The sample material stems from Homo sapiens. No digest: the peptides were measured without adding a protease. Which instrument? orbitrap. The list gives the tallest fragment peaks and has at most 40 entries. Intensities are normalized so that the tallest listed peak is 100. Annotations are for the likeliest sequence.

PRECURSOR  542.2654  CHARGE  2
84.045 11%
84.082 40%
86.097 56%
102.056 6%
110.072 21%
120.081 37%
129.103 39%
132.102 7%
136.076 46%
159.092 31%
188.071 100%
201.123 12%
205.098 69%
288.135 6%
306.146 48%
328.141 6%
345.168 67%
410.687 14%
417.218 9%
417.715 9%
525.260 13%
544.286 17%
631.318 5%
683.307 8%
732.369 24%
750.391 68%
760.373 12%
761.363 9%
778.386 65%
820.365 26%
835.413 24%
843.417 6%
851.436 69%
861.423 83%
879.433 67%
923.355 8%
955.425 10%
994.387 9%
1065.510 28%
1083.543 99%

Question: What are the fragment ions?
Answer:
m/z 205.098: y1
m/z 306.146: y2
m/z 955.425: y8
m/z 544.286: b5
m/z 631.318: b6
m/z 778.386: b7
m/z 879.433: b8
m/z 288.135: y2-H2O
m/z 760.373: b7-H2O
m/z 761.363: b7-NH3
m/z 861.423: b8-H2O
m/z 750.391: a7
m/z 851.436: a8
m/z 84.082: immonium K-NH3
m/z 120.081: immonium F
m/z 159.092: immonium W

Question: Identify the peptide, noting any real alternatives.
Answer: KSRGDSFTW, near certain, 99%

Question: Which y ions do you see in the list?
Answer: y1, y2 and y8.

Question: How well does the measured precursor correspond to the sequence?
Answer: The expected m/z is 542.2645, making the error +1.6 ppm.

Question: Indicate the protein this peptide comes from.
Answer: HEAT repeat-containing protein 5A (HEATR5A, Q86XA9), residues 594 to 602.